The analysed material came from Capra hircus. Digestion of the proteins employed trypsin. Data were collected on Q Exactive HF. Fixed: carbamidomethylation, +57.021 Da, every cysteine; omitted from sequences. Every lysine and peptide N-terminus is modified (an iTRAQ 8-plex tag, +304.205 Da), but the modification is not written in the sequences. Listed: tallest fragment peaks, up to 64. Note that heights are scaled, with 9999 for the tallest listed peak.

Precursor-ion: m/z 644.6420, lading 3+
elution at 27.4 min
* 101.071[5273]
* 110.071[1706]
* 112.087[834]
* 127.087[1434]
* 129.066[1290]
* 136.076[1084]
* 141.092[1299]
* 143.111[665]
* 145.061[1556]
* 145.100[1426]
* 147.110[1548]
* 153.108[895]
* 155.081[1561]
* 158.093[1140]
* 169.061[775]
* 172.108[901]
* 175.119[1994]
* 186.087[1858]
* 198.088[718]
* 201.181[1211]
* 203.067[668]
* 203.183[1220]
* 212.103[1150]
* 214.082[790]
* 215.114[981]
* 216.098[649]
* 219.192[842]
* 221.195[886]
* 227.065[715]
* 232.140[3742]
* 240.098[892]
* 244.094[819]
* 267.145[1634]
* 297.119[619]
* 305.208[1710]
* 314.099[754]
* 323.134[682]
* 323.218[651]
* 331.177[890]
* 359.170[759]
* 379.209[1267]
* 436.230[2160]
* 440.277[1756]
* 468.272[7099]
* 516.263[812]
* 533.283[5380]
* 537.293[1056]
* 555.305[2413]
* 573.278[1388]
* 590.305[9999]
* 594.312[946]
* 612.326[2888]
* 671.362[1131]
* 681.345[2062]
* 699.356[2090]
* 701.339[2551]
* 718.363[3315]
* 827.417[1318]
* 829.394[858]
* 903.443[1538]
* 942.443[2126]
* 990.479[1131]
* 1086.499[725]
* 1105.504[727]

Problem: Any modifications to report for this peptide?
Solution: None.

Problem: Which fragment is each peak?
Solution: y1 at 175.119, y2 at 232.140, y3 at 379.209, y4 at 436.230, y5 at 533.283, y5++ at 267.145, y6 at 590.305, y7 at 718.363, y9 at 903.443, y10 at 990.479, y11 at 1105.504, b1 at 468.272, b2 at 555.305, b3 at 612.326, b4 at 699.356, b5 at 827.417, b6 at 942.443, b8 at 1086.499, y1-NH3 at 158.093, y2-NH3 at 215.114, y6-NH3 at 573.278, y7-NH3 at 701.339, y8-NH3 at 829.394, b2-H2O at 537.293, b3-H2O at 594.312, b4-H2O at 681.345, a1 at 440.277, a4 at 671.362, int(GP-CO) at 127.087, int(SG) at 145.061, int(GP) at 155.081, int(GQ) at 186.087, int(SQ-H2O) at 198.088, int(DS) at 203.067, int(GPG) at 212.103, int(SQ) at 216.098, int(QD) at 244.094, int(GPGF) at 359.170, immonium Q at 101.071, immonium R-NH3 at 112.087, immonium Y at 136.076

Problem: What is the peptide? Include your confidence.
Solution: YSGSQDSGQQGPGFGR [99%]

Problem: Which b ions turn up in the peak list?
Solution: b1, b2, b3, b4, b5, b6 and b8.

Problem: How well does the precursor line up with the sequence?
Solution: Calculated m/z: 644.6432; error: -1.8 ppm.

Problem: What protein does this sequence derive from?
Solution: Tankyrase 1-binding protein C-terminal domain-containing protein (A0A8C2R093), residues 1005 to 1020 (other genes whose proteins hold it: 6).

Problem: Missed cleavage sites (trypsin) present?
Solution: None.